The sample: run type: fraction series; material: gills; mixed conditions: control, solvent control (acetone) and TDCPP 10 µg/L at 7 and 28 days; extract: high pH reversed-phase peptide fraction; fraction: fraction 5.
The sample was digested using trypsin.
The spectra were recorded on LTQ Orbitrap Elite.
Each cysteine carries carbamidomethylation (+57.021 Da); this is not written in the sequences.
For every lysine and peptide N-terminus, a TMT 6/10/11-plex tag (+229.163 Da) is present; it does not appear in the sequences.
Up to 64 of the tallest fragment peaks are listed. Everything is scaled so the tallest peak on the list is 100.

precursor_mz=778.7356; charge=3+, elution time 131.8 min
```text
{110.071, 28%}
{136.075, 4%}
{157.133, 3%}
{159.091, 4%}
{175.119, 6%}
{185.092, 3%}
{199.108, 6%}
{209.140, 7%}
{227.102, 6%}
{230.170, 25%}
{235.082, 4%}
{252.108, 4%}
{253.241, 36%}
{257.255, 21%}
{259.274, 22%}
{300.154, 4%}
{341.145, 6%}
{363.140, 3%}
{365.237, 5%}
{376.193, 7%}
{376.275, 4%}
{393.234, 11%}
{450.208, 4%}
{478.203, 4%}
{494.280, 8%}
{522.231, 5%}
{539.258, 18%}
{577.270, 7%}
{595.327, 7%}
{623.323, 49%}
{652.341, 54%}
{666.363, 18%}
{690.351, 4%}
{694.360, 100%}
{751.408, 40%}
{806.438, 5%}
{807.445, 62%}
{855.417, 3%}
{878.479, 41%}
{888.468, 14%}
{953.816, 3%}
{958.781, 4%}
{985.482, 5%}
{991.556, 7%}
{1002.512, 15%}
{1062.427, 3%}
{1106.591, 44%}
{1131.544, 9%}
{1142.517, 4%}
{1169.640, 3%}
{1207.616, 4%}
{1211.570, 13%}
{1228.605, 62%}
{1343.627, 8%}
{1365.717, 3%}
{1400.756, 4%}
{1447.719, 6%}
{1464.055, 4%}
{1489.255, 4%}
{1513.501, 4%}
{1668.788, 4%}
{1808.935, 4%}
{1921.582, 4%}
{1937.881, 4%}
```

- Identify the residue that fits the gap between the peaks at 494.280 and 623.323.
  The peaks are 129.043 apart, matching glutamate (E) with residue mass 129.043.

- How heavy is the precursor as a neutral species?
  That works out to 2333.185 Da: (m/z − 1.00728) × 3.

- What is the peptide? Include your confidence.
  {"YTEAIALDPENHVLYSNR": "99%"}

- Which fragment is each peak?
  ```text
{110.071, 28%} immonium H
{136.075, 4%} immonium Y
{157.133, 3%} n/a
{159.091, 4%} n/a
{175.119, 6%} y1
{185.092, 3%} n/a
{199.108, 6%} int. PE-CO
{209.140, 7%} n/a
{227.102, 6%} int. PE
{230.170, 25%} intact tag
{235.082, 4%} n/a
{252.108, 4%} int. NH
{253.241, 36%} n/a
{257.255, 21%} n/a
{259.274, 22%} n/a
{300.154, 4%} int. ALD
{341.145, 6%} int. PEN
{363.140, 3%} n/a
{365.237, 5%} a1
{376.193, 7%} y3
{376.275, 4%} n/a
{393.234, 11%} b1
{450.208, 4%} n/a
{478.203, 4%} int. PENH
{494.280, 8%} b2
{522.231, 5%} y4-NH3
{539.258, 18%} y4
{577.270, 7%} int. PENHV
{595.327, 7%} a3
{623.323, 49%} b3
{652.341, 54%} y5
{666.363, 18%} a4
{690.351, 4%} n/a
{694.360, 100%} b4
{751.408, 40%} y6
{806.438, 5%} n/a
{807.445, 62%} b5
{855.417, 3%} n/a
{878.479, 41%} b6
{888.468, 14%} y7
{953.816, 3%} n/a
{958.781, 4%} n/a
{985.482, 5%} y8-NH3
{991.556, 7%} b7
{1002.512, 15%} y8
{1062.427, 3%} n/a
{1106.591, 44%} b8
{1131.544, 9%} y9
{1142.517, 4%} n/a
{1169.640, 3%} n/a
{1207.616, 4%} n/a
{1211.570, 13%} y10-NH3
{1228.605, 62%} y10
{1343.627, 8%} y11
{1365.717, 3%} n/a
{1400.756, 4%} n/a
{1447.719, 6%} n/a
{1464.055, 4%} n/a
{1489.255, 4%} n/a
{1513.501, 4%} n/a
{1668.788, 4%} n/a
{1808.935, 4%} n/a
{1921.582, 4%} n/a
{1937.881, 4%} n/a
```